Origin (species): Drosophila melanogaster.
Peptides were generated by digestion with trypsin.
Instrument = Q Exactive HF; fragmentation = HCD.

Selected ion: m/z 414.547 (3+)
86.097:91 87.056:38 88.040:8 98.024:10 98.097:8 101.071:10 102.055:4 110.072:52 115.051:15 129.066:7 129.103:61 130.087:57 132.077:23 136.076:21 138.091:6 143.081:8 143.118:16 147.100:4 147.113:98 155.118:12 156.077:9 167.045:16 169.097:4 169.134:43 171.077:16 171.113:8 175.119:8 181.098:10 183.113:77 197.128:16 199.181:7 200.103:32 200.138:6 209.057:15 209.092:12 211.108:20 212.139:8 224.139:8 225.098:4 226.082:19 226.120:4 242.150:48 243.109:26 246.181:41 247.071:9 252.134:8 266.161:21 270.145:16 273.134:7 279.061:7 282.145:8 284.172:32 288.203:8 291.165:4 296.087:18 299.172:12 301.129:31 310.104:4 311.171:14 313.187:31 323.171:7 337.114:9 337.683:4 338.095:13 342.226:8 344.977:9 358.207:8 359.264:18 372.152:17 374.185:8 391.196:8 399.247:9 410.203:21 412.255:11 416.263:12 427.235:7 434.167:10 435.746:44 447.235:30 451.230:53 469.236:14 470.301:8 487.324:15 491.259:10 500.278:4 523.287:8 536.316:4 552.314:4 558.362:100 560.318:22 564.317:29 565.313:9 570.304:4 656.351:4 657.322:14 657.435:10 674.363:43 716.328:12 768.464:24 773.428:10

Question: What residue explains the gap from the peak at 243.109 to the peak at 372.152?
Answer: The match is glutamate (E): gap 129.043, residue mass 129.043.

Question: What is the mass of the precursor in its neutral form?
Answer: Result 1240.619 Da; calc: (m/z − 1.00728) × 3.

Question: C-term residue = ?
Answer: K (lysine).

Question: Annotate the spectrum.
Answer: Imm-L/I (86.097), a1 (87.056), Imm-Q (101.071), Imm-E (102.055), Imm-H (110.072), y1-H2O (129.103), y1-NH3 (130.087), Imm-Y (136.076), y1 (147.113), b2-H2O (225.098), b2-NH3 (226.082), b2 (243.109), y2-H2O (266.161), y2 (284.172), PVN internal (311.171), y5++ (337.683), b3 (372.152), NLY internal (391.196), y7-NH3++ (427.235), y7++ (435.746), y3 (447.235), y8-H2O++ (491.259), y4 (560.318), y5 (674.363), y6 (773.428)

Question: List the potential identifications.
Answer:
1) NQEPVNLYHK (confidence 0.99)

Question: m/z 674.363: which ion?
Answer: You are looking at y5 at m/z 674.363, which corresponds to the last 5 residues (NLYHK), charge 1+.

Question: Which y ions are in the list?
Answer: y1, y2, y3, y4, y5, y6 and y7.

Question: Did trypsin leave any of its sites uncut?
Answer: None present.

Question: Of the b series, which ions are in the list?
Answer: b2 and b3.